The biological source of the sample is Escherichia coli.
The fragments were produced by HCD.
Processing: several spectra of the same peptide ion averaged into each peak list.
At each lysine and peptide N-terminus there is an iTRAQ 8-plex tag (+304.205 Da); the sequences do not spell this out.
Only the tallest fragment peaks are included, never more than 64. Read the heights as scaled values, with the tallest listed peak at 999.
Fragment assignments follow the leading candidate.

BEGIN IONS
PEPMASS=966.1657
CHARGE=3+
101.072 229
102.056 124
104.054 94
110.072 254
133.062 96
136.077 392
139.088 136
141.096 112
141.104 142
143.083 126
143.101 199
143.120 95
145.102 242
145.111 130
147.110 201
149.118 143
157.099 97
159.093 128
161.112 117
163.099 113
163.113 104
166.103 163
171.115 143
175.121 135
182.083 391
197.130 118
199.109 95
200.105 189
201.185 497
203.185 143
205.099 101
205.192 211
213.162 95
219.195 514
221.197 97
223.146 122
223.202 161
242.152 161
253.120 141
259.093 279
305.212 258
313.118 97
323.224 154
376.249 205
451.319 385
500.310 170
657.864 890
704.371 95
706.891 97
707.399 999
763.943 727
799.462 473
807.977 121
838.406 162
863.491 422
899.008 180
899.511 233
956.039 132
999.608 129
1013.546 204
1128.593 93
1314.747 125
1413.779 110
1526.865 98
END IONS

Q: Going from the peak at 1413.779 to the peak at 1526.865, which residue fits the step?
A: The spacing comes out at 113.086. That corresponds to leucine or isoleucine (L/I), residue mass 113.084.

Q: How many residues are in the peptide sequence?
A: Peptide length = 21 residues.

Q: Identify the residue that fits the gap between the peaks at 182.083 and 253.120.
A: The step is 71.037; alanine (A) has residue mass 71.037 and matches it.

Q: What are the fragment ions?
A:
m/z 182.083: y1
m/z 253.120: y2
m/z 999.608: b3
m/z 500.310: b3^2
m/z 657.864: b6^2
m/z 1413.779: b7
m/z 707.399: b7^2
m/z 1526.865: b8
m/z 763.943: b8^2
m/z 799.462: b9^2
m/z 863.491: b10^2
m/z 899.008: b11^2
m/z 956.039: b12^2
m/z 1013.546: b13^2
m/z 1128.593: b15^2
m/z 143.083: internal-AA
m/z 143.120: internal-GL-28
m/z 171.115: internal-GL
m/z 200.105: internal-AQ
m/z 205.099: internal-FG
m/z 213.162: internal-VI
m/z 242.152: internal-GLA
m/z 101.072: Imm-Q
m/z 102.056: Imm-E
m/z 136.077: Imm-Y
m/z 305.212: whole tag
m/z 899.511: b11^2 isotope

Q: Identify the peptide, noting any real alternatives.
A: FKDEADVIAQANDTEFGLAAY
Probability correct: 0.99

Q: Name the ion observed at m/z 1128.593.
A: At m/z 1128.593 the ion is b15^2, which denotes the first 15 residues (FKDEADVIAQANDTE), charge 2+.

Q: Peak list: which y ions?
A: y1 and y2.

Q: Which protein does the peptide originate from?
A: Succinate-semialdehyde dehydrogenase [NADP(+)] GabD (gabD, P25526), residues 397 to 417.